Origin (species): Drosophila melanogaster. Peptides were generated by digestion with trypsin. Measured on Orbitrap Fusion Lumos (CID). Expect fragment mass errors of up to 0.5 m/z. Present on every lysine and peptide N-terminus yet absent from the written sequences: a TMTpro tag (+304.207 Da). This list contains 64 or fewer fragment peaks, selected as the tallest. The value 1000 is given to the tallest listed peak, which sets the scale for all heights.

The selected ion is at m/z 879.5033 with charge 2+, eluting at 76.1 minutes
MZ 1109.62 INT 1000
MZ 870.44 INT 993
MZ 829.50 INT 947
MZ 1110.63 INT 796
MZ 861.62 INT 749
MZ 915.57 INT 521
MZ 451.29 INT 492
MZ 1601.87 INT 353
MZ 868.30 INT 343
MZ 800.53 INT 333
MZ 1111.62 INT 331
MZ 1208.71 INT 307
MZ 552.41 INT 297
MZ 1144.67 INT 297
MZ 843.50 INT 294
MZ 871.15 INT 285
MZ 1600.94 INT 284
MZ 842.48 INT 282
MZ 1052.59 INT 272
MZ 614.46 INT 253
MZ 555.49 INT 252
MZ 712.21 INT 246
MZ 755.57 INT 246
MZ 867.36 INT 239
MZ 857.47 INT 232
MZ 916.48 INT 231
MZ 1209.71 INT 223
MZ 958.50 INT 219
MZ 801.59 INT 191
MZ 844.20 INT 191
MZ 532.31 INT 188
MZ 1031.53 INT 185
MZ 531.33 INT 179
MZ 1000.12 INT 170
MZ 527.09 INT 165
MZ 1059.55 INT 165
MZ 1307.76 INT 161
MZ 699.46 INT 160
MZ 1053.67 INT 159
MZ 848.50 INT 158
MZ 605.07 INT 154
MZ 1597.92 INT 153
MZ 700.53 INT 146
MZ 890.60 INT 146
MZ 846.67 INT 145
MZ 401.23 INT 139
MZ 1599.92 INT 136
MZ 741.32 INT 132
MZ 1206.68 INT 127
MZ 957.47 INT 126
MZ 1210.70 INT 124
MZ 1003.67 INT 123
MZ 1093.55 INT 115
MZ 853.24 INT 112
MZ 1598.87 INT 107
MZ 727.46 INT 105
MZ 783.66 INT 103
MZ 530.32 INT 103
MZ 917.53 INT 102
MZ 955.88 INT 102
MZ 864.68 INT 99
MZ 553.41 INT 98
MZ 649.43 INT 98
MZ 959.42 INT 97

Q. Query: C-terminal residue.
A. Lysine (K).

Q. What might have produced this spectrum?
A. ESYAIYIYK
Confidence: fairly confident

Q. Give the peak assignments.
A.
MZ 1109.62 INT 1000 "?"
MZ 870.44 INT 993 "parent-H2O 2+"
MZ 829.50 INT 947 "?"
MZ 1110.63 INT 796 "?"
MZ 861.62 INT 749 "?"
MZ 915.57 INT 521 "?"
MZ 451.29 INT 492 "y1"
MZ 1601.87 INT 353 "?"
MZ 868.30 INT 343 "b5"
MZ 800.53 INT 333 "?"
MZ 1111.62 INT 331 "?"
MZ 1208.71 INT 307 "?"
MZ 552.41 INT 297 "?"
MZ 1144.67 INT 297 "b7"
MZ 843.50 INT 294 "?"
MZ 871.15 INT 285 "?"
MZ 1600.94 INT 284 "?"
MZ 842.48 INT 282 "?"
MZ 1052.59 INT 272 "?"
MZ 614.46 INT 253 "y2"
MZ 555.49 INT 252 "?"
MZ 712.21 INT 246 "?"
MZ 755.57 INT 246 "b4"
MZ 867.36 INT 239 "?"
MZ 857.47 INT 232 "?"
MZ 916.48 INT 231 "?"
MZ 1209.71 INT 223 "?"
MZ 958.50 INT 219 "?"
MZ 801.59 INT 191 "?"
MZ 844.20 INT 191 "?"
MZ 532.31 INT 188 "?"
MZ 1031.53 INT 185 "b6"
MZ 531.33 INT 179 "?"
MZ 1000.12 INT 170 "?"
MZ 527.09 INT 165 "?"
MZ 1059.55 INT 165 "?"
MZ 1307.76 INT 161 "b8"
MZ 699.46 INT 160 "?"
MZ 1053.67 INT 159 "?"
MZ 848.50 INT 158 "?"
MZ 605.07 INT 154 "?"
MZ 1597.92 INT 153 "?"
MZ 700.53 INT 146 "?"
MZ 890.60 INT 146 "y4"
MZ 846.67 INT 145 "?"
MZ 401.23 INT 139 "?"
MZ 1599.92 INT 136 "?"
MZ 741.32 INT 132 "?"
MZ 1206.68 INT 127 "?"
MZ 957.47 INT 126 "?"
MZ 1210.70 INT 124 "?"
MZ 1003.67 INT 123 "y5"
MZ 1093.55 INT 115 "?"
MZ 853.24 INT 112 "?"
MZ 1598.87 INT 107 "?"
MZ 727.46 INT 105 "y3"
MZ 783.66 INT 103 "?"
MZ 530.32 INT 103 "?"
MZ 917.53 INT 102 "?"
MZ 955.88 INT 102 "?"
MZ 864.68 INT 99 "?"
MZ 553.41 INT 98 "?"
MZ 649.43 INT 98 "?"
MZ 959.42 INT 97 "?"

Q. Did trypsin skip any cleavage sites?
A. No missed sites.

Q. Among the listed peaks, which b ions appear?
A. b4, b5, b6, b7 and b8.

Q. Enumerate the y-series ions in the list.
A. y1, y2, y3, y4 and y5.

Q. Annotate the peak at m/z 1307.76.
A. It is b8 at m/z 1307.76: the first 8 residues (ESYAIYIY), charge 1+.